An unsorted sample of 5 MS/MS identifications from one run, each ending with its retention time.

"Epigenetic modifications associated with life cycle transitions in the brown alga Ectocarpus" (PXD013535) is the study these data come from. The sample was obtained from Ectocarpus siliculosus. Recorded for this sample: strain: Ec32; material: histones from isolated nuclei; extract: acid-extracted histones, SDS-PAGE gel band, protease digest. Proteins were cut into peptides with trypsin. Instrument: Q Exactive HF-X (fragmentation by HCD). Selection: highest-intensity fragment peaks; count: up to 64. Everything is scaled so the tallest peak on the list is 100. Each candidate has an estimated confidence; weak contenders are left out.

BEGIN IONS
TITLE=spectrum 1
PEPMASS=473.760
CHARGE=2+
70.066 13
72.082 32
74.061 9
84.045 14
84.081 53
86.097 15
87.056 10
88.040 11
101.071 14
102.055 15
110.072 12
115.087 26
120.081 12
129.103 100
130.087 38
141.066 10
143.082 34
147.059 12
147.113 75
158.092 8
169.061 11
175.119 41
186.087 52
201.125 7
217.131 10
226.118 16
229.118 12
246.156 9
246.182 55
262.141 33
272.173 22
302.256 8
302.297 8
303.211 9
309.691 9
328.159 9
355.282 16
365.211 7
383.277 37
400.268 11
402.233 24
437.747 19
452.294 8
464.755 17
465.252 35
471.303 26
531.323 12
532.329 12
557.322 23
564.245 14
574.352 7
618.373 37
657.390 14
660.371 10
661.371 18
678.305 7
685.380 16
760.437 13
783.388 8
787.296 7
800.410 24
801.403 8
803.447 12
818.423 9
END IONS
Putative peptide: RLIC(+71.04)QDK
Estimated probability: 90%
Alternatives: none close
Labelled peaks: 84.045 imm. Q-NH3, 84.081 imm. K-NH3, 86.097 imm. L/I, 88.040 imm. D, 101.071 imm. Q, 129.103 y1-H2O, 130.087 y1-NH3, 147.113 y1, 262.141 y2, 355.282 a3, 383.277 b3, 464.755 precursor-H2O^2, 465.252 precursor-NH3^2, 557.322 b4, 564.245 y4, 657.390 a5, 685.380 b5, 783.388 b6-NH3, 800.410 b6
Recorded at 20.5 min

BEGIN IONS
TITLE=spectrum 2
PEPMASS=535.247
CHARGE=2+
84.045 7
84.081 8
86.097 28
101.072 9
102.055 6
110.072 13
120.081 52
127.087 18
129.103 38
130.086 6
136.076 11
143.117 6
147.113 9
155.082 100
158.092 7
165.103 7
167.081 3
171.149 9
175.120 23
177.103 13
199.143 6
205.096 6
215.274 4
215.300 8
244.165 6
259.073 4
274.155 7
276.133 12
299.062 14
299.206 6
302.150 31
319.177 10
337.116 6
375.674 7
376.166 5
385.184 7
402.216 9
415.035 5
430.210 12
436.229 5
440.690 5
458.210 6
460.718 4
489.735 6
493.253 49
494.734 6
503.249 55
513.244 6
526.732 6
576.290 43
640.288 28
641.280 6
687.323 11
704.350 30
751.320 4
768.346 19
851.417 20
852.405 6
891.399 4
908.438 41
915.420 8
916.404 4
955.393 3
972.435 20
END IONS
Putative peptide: PGFQM(+15.99)GGGFR
Estimated probability: 99%
Alternatives: none close
Labelled peaks: 84.045 imm. Q-NH3, 101.072 imm. Q, 120.081 imm. F, 127.087 a2, 155.082 b2, 158.092 y1-NH3, 175.120 y1, 177.103 internal GF-CO, 205.096 internal GF, 274.155 a3, 276.133 internal FQ, 302.150 b3, 376.166 y7-NH3^2, 402.216 a4, 430.210 b4, 436.229 y4, 458.210 y8^2, 493.253 y5, 503.249 precursor-CH4SO^2, 513.244 b5-CH4SO, 526.732 precursor-NH3^2, 576.290 y6-CH4SO, 640.288 y6, 704.350 y7-CH4SO, 751.320 y7-NH3, 768.346 y7, 851.417 y8-CH4SO, 908.438 y9-CH4SO, 915.420 y8, 972.435 y9
Recorded at 37.0 min

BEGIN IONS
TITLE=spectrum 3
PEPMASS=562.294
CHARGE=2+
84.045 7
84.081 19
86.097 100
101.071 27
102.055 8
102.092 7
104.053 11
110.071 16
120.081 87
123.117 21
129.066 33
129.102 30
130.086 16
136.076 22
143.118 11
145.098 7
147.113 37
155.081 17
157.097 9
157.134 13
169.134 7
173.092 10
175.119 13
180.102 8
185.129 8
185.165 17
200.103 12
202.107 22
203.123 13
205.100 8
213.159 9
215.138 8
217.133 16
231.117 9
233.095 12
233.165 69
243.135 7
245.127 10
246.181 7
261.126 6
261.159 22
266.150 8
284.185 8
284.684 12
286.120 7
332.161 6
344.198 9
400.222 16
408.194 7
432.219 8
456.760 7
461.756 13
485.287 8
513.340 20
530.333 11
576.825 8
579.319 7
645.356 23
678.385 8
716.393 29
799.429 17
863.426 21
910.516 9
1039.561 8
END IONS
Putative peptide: FLM(+15.99)AN(+0.98)GNLVK
Estimated probability: 95%
Alternatives: none close
Labelled peaks: 84.081 imm. K-NH3, 86.097 imm. L/I, 104.053 imm. M, 120.081 imm. F, 129.102 y1-H2O, 130.086 y1-NH3, 147.113 y1, 185.165 internal LV-CO, 213.159 internal LV, 233.165 a2, 246.181 y2, 261.126 internal LM(+15.99), 261.159 b2, 332.161 internal LM(+15.99)A, 344.198 b3-CH4SO, 400.222 y8-CH4SO^2, 408.194 b3, 432.219 y8^2, 530.333 y5, 645.356 y6, 716.393 y7, 799.429 y8-CH4SO, 863.426 y8
Recorded at 51.7 min

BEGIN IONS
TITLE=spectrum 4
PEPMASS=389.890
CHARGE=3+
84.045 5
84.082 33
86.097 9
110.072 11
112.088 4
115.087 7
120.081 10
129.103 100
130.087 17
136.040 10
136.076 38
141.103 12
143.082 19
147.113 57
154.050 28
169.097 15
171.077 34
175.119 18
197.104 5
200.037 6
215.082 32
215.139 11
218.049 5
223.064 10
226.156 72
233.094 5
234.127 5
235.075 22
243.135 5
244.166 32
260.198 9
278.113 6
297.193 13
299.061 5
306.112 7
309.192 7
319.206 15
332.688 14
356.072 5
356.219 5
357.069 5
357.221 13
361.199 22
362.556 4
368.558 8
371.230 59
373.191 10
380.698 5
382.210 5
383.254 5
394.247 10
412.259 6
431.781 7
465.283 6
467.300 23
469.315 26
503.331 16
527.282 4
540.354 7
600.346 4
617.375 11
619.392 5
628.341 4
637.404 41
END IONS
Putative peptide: SM(+15.99)APKPAPKPK
Estimated probability: 99%
Alternatives: none close
Labelled peaks: 84.082 imm. K-NH3, 129.103 y1-H2O, 130.087 y1-NH3, 147.113 y1, 171.077 b2-CH4SO, 226.156 y2-H2O, 235.075 b2, 244.166 y2, 297.193 internal APK, 306.112 b3, 319.206 y6^2, 368.558 precursor-CH4SO^3, 383.254 y7^2, 394.247 internal APKP, 431.781 y8^2, 467.300 y9^2, 469.315 y4, 540.354 y5, 619.392 internal PKPAPK, 637.404 y6
Recorded at 16.7 min

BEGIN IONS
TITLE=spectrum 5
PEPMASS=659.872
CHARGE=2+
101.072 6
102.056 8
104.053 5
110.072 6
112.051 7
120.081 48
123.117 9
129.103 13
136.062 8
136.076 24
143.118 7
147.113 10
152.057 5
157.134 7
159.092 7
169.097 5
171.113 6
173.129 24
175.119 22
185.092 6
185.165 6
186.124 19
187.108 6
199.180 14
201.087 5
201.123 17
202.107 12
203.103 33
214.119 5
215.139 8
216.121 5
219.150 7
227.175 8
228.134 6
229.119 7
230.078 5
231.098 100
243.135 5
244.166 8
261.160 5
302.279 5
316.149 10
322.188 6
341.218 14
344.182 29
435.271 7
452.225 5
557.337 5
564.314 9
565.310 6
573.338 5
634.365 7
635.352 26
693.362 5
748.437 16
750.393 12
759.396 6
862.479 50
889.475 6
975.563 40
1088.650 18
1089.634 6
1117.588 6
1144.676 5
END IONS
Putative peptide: TEILNLAQ(+0.98)IFR
Estimated probability: 99%
Alternatives: none close
Labelled peaks: 102.056 imm. E, 120.081 imm. F, 175.119 y1, 199.180 internal IL-CO, 201.087 internal AQ(+0.98), 203.103 a2, 215.139 internal EI-CO, 227.175 internal IL, 228.134 internal LN, 231.098 b2, 243.135 internal EI, 261.160 internal IF, 322.188 y2, 341.218 internal ILN, 344.182 b3, 435.271 y3, 564.314 y4, 635.352 y5, 748.437 y6, 862.479 y7, 975.563 y8, 1088.650 y9
Recorded at 90.9 min